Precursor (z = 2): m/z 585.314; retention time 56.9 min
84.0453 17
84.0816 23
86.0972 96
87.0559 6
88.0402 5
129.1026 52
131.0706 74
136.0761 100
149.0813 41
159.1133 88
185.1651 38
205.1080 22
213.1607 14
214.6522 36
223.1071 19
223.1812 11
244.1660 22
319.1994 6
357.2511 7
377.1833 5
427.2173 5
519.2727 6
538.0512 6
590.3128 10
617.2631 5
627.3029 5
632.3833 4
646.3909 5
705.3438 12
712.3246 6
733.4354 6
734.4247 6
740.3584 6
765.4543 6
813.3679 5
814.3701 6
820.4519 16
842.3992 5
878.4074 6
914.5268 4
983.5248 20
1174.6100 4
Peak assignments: 84.05 Q-NH3 immonium | 84.08 K-NH3 immonium | 86.10 L/I immonium | 129.10 y1-H2O | 136.08 Y immonium | 159.11 a2 | 244.17 y2 | 357.25 y3 | 377.18 int(TFQ) | 632.38 y5 | 733.44 y6 | 813.37 b7 | 820.45 y7 | 983.52 y8
Best match: SVYSTFQLPK
Probability: 0.90
Other contenders: none found
PTMs: none
Elemental formula: C55H84N12O16
Monoisotopic mass: 1168.6128 Da
Explained intensity: 55%
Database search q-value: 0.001
Protein match: 40S ribosomal protein S26 (PF3D7_0217800, O96258)
Location: 57-66
Species: Plasmodium falciparum
Measured neutral mass: 1168.613 Da
Peptide ends: one end was not made by the enzyme
Order taken from the database: S1-V2, F6-Q7, P9-K10

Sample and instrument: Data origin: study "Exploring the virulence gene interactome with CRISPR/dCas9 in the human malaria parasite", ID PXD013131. Taxon: Plasmodium falciparum 3D7. For digestion, trypsin was used. The measurements used Q Exactive HF-X as the mass spectrometer and HCD for fragmentation.